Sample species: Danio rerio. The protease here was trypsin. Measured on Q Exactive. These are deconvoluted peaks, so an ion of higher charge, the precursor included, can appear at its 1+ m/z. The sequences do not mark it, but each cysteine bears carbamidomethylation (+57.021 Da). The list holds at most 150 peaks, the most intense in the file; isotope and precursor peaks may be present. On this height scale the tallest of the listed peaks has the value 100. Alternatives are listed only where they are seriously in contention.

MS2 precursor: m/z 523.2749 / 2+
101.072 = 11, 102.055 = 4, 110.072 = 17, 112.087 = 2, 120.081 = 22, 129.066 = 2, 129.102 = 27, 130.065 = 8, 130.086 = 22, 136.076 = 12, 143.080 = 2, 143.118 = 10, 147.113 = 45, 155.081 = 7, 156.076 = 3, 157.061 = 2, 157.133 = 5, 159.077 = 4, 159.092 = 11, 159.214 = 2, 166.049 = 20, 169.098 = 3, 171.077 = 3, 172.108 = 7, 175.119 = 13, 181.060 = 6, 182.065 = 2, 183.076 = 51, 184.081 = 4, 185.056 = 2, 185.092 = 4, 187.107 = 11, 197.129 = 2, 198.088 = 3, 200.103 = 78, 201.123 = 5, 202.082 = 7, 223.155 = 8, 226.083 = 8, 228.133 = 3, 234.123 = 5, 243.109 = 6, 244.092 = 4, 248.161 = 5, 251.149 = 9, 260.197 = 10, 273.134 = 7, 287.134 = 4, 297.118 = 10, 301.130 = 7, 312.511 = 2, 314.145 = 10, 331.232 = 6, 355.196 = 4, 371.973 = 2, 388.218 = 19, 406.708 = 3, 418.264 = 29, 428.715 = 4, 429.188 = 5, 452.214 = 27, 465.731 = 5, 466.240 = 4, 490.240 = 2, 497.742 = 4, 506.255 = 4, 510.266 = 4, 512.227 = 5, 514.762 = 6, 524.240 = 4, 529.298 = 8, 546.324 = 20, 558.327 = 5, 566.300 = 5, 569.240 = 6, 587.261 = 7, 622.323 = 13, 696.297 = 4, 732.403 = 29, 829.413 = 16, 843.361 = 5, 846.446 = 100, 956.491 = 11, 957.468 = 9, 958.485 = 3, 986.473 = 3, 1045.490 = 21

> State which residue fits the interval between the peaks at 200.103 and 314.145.
Peak-to-peak difference 114.042; matches asparagine (N), residue mass 114.043.

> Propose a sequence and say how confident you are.
1) AQNWQSAIK (confidence 99%)

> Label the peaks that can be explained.
846.446: y7 | 200.103: b2 | 183.076: b2-NH3 | 147.113: y1 | 418.264: y4 | 732.403: y6 | 129.102: y1-H2O | 130.086: y1-NH3 | 546.324: y5 | 829.413: y7-NH3 | 159.092: imm. W | 956.491: y8-H2O | 101.072: imm. Q | 314.145: b3 | 260.197: y2 | 297.118: b3-NH3 | 529.298: y5-NH3 | 301.130: int. NW | 172.108: a2 | 273.134: int. NW-CO | 331.232: y3 | 514.762: parent-NH3++ | 243.109: int. QN | 429.188: int. QNW | 201.123: y4-NH3++ | 287.134: int. QSA | 184.081: b2-NH3 M+1 | 159.077: int. SA

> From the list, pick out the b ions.
b2 and b3.

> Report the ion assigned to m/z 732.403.
The signal at m/z 732.403 corresponds to y6, namely the last 6 residues (WQSAIK), charge 1+.

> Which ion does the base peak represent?
Ion: y7. m/z: 846.446. Corresponds to the last 7 residues (NWQSAIK), charge 1+.